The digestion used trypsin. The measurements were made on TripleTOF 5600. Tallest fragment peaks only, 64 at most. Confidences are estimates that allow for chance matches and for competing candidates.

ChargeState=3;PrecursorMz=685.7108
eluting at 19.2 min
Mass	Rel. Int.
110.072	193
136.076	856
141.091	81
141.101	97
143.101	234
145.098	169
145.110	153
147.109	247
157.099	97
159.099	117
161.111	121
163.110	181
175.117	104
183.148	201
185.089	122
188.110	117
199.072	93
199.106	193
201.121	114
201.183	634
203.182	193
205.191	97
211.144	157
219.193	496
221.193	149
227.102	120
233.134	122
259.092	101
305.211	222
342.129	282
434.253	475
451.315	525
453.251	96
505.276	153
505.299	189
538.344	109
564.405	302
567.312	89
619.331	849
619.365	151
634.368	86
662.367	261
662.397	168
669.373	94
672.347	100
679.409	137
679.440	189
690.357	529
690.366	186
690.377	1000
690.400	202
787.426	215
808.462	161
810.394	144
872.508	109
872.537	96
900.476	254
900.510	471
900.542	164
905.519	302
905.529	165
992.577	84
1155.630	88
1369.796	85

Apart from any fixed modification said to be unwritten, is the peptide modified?
Affirmative: an iTRAQ 8-plex tag on the N-terminus and an iTRAQ 8-plex tag on K13.

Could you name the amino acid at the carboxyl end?
K (lysine).

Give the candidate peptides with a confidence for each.
[iTRAQ8plex]-EANAPIYSPEDLK[iTRAQ8plex] (confidence 0.99)

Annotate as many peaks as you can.
- 451.315: y1+
- 564.405: y2+
- 679.440: y3+
- 808.462: y4+
- 905.529: y5+
- 1155.630: y7+
- 434.253: b1+
- 505.299: b2+
- 619.331: b3+
- 690.377: b4+
- 787.426: b5+
- 900.510: b6+
- 662.397: y3-NH3+
- 342.129: int(PED)
- 136.076: imm(Y)
- 305.211: intact tag

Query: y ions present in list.
y1, y2, y3, y4, y5 and y7.

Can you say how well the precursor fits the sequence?
Calculation gives m/z 685.7121, hence an error of -1.9 ppm.